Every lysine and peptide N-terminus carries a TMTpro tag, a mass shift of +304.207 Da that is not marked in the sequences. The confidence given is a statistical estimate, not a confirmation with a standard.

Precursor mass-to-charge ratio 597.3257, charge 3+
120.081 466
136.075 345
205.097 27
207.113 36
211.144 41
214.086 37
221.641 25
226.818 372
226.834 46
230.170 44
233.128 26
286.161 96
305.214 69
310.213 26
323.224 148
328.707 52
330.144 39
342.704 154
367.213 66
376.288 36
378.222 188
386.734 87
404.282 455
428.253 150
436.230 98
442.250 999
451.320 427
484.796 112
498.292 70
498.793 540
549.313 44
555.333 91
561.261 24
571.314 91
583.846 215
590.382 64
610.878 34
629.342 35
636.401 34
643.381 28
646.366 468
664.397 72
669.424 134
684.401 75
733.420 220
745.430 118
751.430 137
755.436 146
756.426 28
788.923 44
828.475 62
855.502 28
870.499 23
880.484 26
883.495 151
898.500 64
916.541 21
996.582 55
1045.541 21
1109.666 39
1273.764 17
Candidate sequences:
  VPYSFM(ox)VPIFGGR 65%
  VPYSFM(ox)VPLFGGR 30%
These differ only by I and L, which have the same mass.
Precursor neutral mass: 1788.955 Da
Fragment matches (top candidate): 120.081 F immonium, 136.075 Y immonium, 305.214 intact tag, 310.213 internal-VPI, 376.288 a1, 404.282 b1, 436.230 y4, 549.313 y5, 629.342 y6-NH3, 636.401 a3, 646.366 y6, 664.397 b3, 733.420 b4-H2O, 745.430 y7, 751.430 b4, 828.475 y8-CH4SO, 870.499 a5, 880.484 b5-H2O, 898.500 b5, 1045.541 b6

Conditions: Proteins were subjected to digestion with trypsin. The instrument was Orbitrap Fusion Lumos.